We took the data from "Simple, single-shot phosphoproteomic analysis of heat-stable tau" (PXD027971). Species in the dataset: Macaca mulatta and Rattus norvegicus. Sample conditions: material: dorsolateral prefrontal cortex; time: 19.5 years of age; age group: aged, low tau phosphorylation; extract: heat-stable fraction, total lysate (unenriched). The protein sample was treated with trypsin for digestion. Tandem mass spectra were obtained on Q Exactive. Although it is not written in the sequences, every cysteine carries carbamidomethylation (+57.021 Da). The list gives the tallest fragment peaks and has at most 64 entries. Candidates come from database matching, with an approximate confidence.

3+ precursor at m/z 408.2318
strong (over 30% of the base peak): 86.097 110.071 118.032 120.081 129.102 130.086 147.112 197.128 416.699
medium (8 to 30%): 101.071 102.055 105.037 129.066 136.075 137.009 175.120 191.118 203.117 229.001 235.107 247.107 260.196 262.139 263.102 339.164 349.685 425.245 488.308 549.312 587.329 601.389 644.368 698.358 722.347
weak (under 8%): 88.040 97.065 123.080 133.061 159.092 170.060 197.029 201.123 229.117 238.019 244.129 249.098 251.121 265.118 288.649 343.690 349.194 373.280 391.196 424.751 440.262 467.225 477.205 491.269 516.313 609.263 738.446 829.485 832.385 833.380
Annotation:
ion	m/z
immonium L/I	86.097
y1-H2O	129.102
y1	147.112
y1-NH3	130.086
immonium H	110.071
b7-H2O++	416.699
y5	601.389
a1	101.071
y4	488.308
y2	260.196
y7-NH3++	425.245
b3-H2O	339.164
b7-NH3	833.380
y6	738.446
y3	373.280
y8++	491.269
y7-H2O++	424.751
b4-H2O	467.225
immonium D	88.040
b7-H2O	832.385
Candidates, best first:
- QLDQHLDLLK (confidence 0.75)
- QLDQHLDILK (confidence 0.25)
The sequence fits with Ile and with Leu.
Observed mass: 1221.674 Da